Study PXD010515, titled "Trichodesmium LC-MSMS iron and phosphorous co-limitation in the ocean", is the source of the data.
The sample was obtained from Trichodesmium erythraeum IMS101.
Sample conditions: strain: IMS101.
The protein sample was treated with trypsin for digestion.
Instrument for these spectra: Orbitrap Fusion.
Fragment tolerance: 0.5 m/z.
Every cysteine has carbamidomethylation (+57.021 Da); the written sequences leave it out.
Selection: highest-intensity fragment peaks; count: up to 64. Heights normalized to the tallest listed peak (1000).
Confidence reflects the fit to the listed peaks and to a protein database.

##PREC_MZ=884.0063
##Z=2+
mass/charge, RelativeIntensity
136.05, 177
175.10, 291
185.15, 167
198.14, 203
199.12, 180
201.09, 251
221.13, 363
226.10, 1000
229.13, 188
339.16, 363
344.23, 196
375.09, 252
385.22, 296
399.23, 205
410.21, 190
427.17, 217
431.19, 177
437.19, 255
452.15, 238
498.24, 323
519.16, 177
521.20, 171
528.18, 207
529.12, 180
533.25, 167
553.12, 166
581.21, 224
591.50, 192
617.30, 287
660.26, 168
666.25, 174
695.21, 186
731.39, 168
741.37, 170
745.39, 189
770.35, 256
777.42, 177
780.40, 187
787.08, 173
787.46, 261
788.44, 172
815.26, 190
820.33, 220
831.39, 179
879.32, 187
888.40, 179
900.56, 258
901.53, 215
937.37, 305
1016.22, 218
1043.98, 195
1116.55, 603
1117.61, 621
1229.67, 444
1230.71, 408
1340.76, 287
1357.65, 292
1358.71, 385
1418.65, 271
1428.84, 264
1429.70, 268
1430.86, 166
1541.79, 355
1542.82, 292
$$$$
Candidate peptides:
* PQIAQLSELGLVELTR: 0.99
PTMs: none
Elemental formula: C78H135N21O25
Monoisotopic mass: 1765.9938 Da
Bonds covered: 9 of 15
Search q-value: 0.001
Order taken from the database: P1-Q2, S7-E8, G10-L11, V12-T15
Labelled peaks: 175.10 [y1], 198.14 [a2], 226.10 [b2], 339.16 [b3], 410.21 [b4], 521.20 [b5-NH3], 617.30 [y5], 770.35 [y7-NH3], 787.46 [y7], 788.44 [y7 M+1], 900.56 [y8], 1116.55 [y10], 1229.67 [y11], 1230.71 [y11 M+1], 1357.65 [y12], 1428.84 [y13], 1429.70 [y13 M+1], 1541.79 [y14], 1542.82 [y14 M+1]